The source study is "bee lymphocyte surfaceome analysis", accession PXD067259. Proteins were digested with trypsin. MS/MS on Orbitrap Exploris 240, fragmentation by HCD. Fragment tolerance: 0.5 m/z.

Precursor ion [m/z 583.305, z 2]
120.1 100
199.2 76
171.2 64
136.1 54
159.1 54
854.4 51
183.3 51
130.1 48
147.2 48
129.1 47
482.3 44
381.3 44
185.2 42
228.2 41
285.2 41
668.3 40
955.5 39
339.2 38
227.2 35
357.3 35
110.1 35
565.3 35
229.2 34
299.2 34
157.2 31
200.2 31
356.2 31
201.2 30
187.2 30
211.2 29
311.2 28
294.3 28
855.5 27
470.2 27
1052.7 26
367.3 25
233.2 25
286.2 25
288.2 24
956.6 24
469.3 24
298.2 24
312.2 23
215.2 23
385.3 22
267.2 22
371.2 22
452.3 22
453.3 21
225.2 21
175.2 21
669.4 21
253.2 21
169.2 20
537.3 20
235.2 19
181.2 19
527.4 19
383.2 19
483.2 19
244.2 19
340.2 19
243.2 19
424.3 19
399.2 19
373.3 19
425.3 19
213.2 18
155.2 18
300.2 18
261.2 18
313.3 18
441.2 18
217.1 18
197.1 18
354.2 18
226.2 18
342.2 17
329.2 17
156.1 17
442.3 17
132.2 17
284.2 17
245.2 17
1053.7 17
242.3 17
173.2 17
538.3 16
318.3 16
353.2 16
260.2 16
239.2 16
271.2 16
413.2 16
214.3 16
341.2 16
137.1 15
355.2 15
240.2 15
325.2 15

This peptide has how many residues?
Number of residues: 9.

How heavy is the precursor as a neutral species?
1164.595 Da, found by subtracting 1.00728 from the m/z and multiplying the difference by 2.

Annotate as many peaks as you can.
147.2 y1 | 381.3 y3 | 482.3 y4 | 668.3 y5 | 854.4 y6 | 955.5 y7 | 1052.7 y8 | 211.2 b2 | 312.2 b3 | 129.1 y1-18 | 183.3 a2 | 284.2 a3 | 294.3 y2 or b3-18 | 120.1 F immonium | 159.1 W immonium | 483.2 y4+i | 669.4 y5+i | 855.5 y6+i | 956.6 y7+i | 1053.7 y8+i

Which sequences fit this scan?
1) IPTWWTSFK, 99%